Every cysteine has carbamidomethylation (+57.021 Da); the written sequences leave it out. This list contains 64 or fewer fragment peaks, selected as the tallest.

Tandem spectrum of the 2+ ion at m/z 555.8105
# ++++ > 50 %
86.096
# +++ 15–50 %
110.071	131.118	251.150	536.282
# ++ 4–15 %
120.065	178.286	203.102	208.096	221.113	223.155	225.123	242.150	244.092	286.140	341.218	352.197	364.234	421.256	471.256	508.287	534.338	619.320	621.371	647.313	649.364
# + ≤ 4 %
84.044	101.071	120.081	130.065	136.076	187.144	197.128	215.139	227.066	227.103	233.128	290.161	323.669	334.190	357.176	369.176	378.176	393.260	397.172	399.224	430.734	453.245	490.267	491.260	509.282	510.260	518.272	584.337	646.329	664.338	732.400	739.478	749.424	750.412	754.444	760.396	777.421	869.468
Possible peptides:
  LQDGLLHITT | 0.99
Modifications: none | Calculated mass: 1109.6081 Da | Precursor mass error: -1.5 ppm | Matched intensity: 61% | Bonds covered: 7 of 9 | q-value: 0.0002 | Stretches of unproven order: L1-Q2, G4-L5
Fragment ions:
m/z 84.044: Q-NH3 immonium
m/z 86.096: L/I immonium
m/z 101.071: Q immonium
m/z 110.071: H immonium
m/z 120.065: y1
m/z 187.144: int. IT-CO
m/z 197.128: int. IT-H2O
m/z 203.102: y2-H2O
m/z 215.139: int. IT
m/z 221.113: y2
m/z 223.155: int. LH-CO
m/z 225.123: b2-NH3
m/z 242.150: b2
m/z 244.092: int. QD
m/z 251.150: int. LH
m/z 286.140: int. DGL
m/z 352.197: int. HIT
m/z 357.176: b3
m/z 364.234: int. LLH
m/z 397.172: b4-NH3
m/z 399.224: int. DGLL
m/z 421.256: int. GLLH
m/z 453.245: y4-H2O
m/z 471.256: y4
m/z 490.267: y9-H2O^2
m/z 510.260: b5-NH3
m/z 584.337: y5
m/z 749.424: a7
m/z 754.444: y7
m/z 760.396: b7-NH3
m/z 777.421: b7
m/z 869.468: y8

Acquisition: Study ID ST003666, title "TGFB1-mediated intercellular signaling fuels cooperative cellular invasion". organism=Homo sapiens. Recorded for this sample: material: conditioned medium; strain: leader subpopulation. enzyme=trypsin. Which instrument and fragmentation? Thermo Orbitrap Fusion Lumos Tribrid and HCD.